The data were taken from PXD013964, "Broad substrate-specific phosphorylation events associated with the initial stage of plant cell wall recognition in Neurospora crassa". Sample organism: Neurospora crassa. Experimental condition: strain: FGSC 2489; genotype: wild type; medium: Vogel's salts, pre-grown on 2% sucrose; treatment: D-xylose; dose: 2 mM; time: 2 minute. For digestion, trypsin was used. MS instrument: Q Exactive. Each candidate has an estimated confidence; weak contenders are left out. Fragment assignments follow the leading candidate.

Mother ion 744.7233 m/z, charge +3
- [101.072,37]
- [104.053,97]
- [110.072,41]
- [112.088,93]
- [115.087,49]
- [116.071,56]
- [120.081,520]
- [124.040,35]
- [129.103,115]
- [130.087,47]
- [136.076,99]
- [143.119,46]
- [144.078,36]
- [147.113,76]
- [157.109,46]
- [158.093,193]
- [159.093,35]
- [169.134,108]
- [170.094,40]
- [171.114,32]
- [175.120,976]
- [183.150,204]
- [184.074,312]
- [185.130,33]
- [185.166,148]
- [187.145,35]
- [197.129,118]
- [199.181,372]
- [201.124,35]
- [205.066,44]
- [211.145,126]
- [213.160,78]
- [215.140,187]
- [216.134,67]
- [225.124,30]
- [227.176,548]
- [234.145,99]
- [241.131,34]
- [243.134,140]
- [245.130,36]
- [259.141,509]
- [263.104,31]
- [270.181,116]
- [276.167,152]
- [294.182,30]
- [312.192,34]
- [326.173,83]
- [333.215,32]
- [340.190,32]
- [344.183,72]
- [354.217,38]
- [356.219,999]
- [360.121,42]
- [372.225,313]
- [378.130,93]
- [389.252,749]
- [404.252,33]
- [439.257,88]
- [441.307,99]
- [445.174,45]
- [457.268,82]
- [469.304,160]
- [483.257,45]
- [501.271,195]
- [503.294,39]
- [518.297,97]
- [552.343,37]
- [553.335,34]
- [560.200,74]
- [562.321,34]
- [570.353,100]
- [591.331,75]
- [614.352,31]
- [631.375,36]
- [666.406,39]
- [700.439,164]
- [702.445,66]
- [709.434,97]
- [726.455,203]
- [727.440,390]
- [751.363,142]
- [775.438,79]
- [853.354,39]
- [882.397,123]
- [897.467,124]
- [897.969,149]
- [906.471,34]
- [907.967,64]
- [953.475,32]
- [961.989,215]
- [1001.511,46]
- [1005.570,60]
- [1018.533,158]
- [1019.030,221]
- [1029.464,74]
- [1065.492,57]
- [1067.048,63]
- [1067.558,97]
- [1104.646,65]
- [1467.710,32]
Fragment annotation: 104.053 immonium M | 112.088 immonium R-17 | 120.081 immonium F | 157.109 y1-18 | 158.093 y1-17 | 169.134 a2 | 175.120 y1 | 197.129 b2 | 340.190 int. PLE | 439.257 b4 | 591.331 y5 | 751.363 y6 | 882.397 y7 | 897.467 y15^2 | 897.969 y15^2 M+1 | 953.475 y16-17^2 | 961.989 y16^2 | 1018.533 y17^2 | 1019.030 y17^2 M+1 | 1029.464 y8 | 1067.048 y18^2 | 1067.558 y18^2 M+1 | 1104.646 b10 | 1467.710 y12
Top hit: VPLEGIRPIEVFMC(+57.02)SVVMR
How sure: 90%
Mods: carbamidomethylation on C14
Calculated monoisotopic mass: 2231.1629 Da
Error: -6.6 ppm
Cleavages seen: 11 of 18
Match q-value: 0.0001